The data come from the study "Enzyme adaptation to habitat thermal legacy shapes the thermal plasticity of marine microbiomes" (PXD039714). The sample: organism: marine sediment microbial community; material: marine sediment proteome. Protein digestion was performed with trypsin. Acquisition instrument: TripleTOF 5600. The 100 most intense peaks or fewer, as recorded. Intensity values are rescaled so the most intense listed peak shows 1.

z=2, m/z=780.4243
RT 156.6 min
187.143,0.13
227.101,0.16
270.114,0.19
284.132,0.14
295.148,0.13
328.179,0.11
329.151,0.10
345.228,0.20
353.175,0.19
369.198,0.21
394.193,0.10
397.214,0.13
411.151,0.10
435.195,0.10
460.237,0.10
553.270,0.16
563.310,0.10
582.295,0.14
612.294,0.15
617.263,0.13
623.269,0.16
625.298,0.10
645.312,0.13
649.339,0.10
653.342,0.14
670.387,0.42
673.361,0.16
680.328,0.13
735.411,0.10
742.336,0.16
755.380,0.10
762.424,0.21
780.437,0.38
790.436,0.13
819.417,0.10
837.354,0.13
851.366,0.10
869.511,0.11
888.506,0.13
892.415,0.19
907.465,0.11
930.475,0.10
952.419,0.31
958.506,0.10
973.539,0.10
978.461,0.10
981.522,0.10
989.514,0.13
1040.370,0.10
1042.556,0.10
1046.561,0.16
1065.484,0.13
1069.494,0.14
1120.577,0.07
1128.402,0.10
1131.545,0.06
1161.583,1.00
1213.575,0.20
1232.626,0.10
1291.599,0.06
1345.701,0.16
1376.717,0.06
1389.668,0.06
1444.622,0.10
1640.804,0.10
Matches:
1. ITLADGTFAPLDLGR: confident
Calculated mass: 1558.8355 Da; Mass error: -0.9 ppm; Intensity explained: 26%; Bonds covered: 8 of 14; Measured neutral mass: 1558.834 Da; Order not shown by the fragments: I1-T2, G6-T7, P10-D12, L13-R15
Peak labels: 345.228 -> y3, 670.387 -> y6, 888.506 -> y8, 1046.561 -> y10, 1161.583 -> y11, 1232.626 -> y12, 1345.701 -> y13, 673.361 -> y13²⁺, 819.417 -> b8, 187.143 -> a2